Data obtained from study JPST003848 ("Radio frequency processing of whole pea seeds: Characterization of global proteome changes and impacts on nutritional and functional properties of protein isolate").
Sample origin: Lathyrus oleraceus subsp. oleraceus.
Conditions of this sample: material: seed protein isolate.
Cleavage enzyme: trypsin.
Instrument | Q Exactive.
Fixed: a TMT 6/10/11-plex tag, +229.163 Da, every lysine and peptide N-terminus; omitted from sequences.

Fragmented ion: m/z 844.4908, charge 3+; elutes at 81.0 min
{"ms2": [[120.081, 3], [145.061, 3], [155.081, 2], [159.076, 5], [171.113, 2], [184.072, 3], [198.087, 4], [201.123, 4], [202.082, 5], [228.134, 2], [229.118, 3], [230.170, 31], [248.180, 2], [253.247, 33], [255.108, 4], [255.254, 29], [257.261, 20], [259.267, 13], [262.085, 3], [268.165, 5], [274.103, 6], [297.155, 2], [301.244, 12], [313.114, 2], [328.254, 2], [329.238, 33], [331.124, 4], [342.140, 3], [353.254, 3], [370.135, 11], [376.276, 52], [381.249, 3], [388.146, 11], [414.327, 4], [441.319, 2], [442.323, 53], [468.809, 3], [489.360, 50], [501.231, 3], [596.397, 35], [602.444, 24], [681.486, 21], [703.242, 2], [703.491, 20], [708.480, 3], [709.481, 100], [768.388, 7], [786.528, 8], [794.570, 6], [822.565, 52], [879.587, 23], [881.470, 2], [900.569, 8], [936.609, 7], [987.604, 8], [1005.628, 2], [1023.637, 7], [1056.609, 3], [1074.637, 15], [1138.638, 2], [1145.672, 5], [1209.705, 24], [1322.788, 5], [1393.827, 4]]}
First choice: VLPGLIGGSADLASSNM(+15.99)TLLK
How sure: medium
Also possible: VLPGLLGGSADLASSNM(+15.99)TLLK, very low
Leucine and isoleucine cannot be told apart here.
Observed mass: 2530.451 Da
Marked peaks (first sequence):
m/z 376.276: y1
m/z 489.360: y2
m/z 602.444: y3
m/z 703.491: y4
m/z 1138.638: y8
m/z 329.238: b1
m/z 442.323: b2
m/z 596.397: b4
m/z 709.481: b5
m/z 822.565: b6
m/z 879.587: b7
m/z 936.609: b8
m/z 1023.637: b9
m/z 1209.705: b11
m/z 1322.788: b12
m/z 1393.827: b13
m/z 786.528: y5-CH4SO
m/z 900.569: y6-CH4SO
m/z 987.604: y7-CH4SO
m/z 1074.637: y8-CH4SO
m/z 1145.672: y9-CH4SO
m/z 1005.628: b9-H2O
m/z 301.244: a1
m/z 414.327: a2
m/z 681.486: a5
m/z 794.570: a6
m/z 145.061: GS internal
m/z 155.081: PG internal
m/z 159.076: SA internal
m/z 171.113: GL internal
m/z 184.072: SN-H2O internal
m/z 201.123: DL-CO internal
m/z 202.082: SN internal
m/z 228.134: IGG internal
m/z 229.118: DL internal
m/z 262.085: NM(+15.99) internal
m/z 268.165: LPG internal
m/z 274.103: SAD internal
m/z 331.124: GSAD internal
m/z 381.249: LPGL internal
m/z 230.170: cleaved tag